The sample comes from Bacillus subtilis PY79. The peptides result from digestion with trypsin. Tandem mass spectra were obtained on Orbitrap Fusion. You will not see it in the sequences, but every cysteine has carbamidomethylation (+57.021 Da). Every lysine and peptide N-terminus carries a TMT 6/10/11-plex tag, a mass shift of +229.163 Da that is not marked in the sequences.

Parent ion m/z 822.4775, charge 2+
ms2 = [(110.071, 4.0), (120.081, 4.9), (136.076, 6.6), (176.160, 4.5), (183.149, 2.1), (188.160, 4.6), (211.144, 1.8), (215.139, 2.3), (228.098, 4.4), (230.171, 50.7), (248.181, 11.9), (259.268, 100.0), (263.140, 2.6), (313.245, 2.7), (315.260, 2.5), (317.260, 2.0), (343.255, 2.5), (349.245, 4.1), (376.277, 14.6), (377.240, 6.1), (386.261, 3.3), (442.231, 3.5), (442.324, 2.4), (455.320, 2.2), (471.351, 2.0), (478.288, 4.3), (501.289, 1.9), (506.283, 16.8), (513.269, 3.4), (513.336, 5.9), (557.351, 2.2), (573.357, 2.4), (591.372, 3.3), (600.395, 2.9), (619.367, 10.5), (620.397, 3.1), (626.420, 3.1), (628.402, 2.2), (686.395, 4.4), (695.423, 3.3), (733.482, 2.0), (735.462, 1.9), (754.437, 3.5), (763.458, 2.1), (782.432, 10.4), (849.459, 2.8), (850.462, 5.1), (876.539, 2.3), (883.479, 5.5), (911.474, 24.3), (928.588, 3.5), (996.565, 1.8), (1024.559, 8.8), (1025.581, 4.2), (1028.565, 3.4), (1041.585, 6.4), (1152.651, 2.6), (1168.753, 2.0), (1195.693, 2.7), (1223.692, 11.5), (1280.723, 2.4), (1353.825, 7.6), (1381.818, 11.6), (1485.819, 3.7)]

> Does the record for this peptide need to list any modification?
None to report.

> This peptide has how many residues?
Residues: 9.

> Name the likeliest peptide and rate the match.
FELYELKPF (confidence 0.99)

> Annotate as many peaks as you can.
120.08  immonium F
136.08  immonium Y
230.17  cleaved tag
263.14  y2
349.25  a1
377.24  b1
478.29  a2
506.28  b2
591.37  a3
600.40  internal ELK
619.37  b3
620.40  y3
733.48  y4
754.44  a4
763.46  internal YELK
782.43  b4
883.48  a5
911.47  b5
996.57  a6
1024.56  b6
1025.58  y6
1353.83  a7
1381.82  b7

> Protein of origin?
DEAD-box ATP-dependent RNA helicase CshB (cshB, P54475), residues 6 to 14.